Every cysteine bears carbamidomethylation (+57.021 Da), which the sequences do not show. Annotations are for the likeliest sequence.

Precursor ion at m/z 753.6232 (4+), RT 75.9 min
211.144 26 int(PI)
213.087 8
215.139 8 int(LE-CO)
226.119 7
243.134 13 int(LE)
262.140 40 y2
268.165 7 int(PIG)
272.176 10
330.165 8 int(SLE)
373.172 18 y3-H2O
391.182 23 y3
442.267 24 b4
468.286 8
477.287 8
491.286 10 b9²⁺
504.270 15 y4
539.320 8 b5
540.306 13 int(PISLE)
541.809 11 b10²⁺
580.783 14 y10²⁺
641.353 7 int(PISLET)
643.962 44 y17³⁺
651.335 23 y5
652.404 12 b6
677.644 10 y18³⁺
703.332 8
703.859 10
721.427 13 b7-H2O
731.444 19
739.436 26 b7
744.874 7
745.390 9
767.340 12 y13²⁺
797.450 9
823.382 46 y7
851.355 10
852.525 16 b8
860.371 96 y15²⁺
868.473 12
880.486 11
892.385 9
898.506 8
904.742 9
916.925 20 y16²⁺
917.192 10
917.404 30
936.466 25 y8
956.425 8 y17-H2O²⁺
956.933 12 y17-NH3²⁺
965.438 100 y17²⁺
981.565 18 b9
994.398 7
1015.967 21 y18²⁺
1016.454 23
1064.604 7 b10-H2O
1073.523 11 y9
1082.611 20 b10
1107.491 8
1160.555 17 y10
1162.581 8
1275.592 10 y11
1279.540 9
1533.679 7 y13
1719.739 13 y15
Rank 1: IAKEPISLETPIGEEEDSHLGDFIEDK
Chance of being right: 99%
Elemental formula: C132H207N31O49
Theoretical neutral mass: 3010.4659 Da
Intensity explained: 76%
Bonds covered: 19 of 26
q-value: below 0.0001
Precursor neutral mass: 3010.464 Da

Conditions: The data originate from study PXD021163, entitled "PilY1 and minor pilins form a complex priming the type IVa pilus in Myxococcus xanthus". The sample is from Myxococcus xanthus DK 1622. The sample: strain: DK1622 derivative. Proteolytic enzyme: trypsin. Spectra from Q Exactive.